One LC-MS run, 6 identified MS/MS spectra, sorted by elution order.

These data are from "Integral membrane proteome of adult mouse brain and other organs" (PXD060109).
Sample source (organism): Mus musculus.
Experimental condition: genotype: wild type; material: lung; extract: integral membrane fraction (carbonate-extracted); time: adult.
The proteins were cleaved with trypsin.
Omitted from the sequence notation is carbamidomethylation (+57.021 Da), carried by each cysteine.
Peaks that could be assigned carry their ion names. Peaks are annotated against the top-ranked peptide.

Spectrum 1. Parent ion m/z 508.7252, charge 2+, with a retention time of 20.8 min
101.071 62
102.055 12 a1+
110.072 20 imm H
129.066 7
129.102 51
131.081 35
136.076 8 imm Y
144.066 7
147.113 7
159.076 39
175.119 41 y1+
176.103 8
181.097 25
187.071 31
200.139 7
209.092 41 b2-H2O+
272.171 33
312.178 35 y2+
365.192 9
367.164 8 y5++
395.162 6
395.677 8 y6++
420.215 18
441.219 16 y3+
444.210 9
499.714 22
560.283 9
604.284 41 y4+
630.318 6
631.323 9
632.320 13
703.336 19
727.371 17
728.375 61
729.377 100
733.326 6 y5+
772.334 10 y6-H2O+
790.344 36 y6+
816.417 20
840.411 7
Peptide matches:
1) EPGEYEHR - 99%
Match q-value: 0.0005 | Stretches of unproven order: E1-P2

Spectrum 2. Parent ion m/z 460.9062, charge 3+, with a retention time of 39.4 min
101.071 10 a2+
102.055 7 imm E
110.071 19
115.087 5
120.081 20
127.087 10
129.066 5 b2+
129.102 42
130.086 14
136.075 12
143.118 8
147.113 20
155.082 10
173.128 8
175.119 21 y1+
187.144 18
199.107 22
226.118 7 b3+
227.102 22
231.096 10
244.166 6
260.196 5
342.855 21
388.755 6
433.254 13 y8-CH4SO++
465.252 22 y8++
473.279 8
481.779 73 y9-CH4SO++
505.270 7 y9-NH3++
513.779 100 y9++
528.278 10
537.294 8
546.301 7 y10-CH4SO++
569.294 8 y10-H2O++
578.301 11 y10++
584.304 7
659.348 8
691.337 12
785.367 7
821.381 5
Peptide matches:
1) AGPEPPAM(+15.99)VRPSR - 90%
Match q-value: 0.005 | Stretches of unproven order: A1-G2, P6-S12

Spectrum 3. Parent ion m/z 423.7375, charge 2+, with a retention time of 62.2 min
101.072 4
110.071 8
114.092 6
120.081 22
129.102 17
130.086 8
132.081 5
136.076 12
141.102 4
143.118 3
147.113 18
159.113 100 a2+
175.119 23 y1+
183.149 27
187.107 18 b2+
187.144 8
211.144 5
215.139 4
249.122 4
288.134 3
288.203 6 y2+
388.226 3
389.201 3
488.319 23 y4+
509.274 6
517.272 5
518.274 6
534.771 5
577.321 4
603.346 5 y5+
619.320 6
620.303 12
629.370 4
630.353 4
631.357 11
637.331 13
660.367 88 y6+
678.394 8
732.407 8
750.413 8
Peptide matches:
1) SVGDSLLR - 99%
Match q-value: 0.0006 | Stretches of unproven order: S1-V2, S5-L6

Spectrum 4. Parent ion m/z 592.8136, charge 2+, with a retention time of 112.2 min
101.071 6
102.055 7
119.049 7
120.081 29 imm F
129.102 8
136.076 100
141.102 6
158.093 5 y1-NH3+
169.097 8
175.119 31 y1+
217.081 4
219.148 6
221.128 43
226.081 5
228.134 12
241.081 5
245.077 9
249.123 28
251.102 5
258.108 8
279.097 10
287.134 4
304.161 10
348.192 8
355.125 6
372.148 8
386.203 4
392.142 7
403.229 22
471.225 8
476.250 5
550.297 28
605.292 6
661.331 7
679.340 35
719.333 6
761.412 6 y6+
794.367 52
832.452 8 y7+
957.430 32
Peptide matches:
1) (+42.01)-AAPAAGPVFWR - 90%
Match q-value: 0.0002 | Stretches of unproven order: A1-A4, G6-W10
Apparently also in the isolation window: TFVQENVYDEFVER [z=3] - 249.123 [b2+], 304.161 [y2+], 348.192 [b3+], 403.229 [y3+], 476.250 [b4+], 550.297 [y4+], 605.292 [b5+], 679.340 [y5+], 719.333 [b6+], 794.367 [y6+], 957.430 [y7+]

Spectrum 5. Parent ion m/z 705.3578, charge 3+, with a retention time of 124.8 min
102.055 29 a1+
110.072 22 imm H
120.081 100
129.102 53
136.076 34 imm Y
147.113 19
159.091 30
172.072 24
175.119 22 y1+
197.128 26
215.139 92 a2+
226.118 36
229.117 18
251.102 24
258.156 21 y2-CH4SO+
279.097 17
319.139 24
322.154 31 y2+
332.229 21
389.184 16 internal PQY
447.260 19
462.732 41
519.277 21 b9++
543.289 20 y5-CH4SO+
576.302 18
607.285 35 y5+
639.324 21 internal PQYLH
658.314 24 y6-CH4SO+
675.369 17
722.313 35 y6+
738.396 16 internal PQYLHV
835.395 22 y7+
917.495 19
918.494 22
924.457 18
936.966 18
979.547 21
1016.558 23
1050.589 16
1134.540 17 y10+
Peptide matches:
1) EIPQYLHVGEIIDGIDM(+15.99)R - 90%
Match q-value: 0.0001 | Stretches of unproven order: E1-V8, E10-I11, G14-D16

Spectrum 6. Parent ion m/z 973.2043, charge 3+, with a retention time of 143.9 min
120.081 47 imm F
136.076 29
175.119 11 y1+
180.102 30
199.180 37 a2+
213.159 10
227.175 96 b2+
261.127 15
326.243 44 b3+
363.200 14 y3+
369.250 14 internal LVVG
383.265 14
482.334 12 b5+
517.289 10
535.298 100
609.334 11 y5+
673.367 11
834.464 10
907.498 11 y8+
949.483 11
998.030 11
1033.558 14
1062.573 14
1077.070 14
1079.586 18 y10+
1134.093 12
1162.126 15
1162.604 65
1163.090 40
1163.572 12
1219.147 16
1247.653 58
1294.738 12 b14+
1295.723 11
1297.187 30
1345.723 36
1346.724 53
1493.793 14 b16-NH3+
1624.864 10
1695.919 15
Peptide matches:
1) ILVVGIGNSAADIASELSKTAAQVFVSTR - 90%
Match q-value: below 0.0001 | Stretches of unproven order: V4-G5, I6-A14, S15-K19, T20-A21, A22-V24, F25-V26, S27-T28
Apparently also in the isolation window: IM(+15.99)SSPWGEMYNIFPSVLDWIPGPHK [z=3] - 261.127 [b2+], 535.298 [y5+], 834.464 [y7+], 949.483 [y8+], 1062.573 [y9+], 1345.723 [y12+]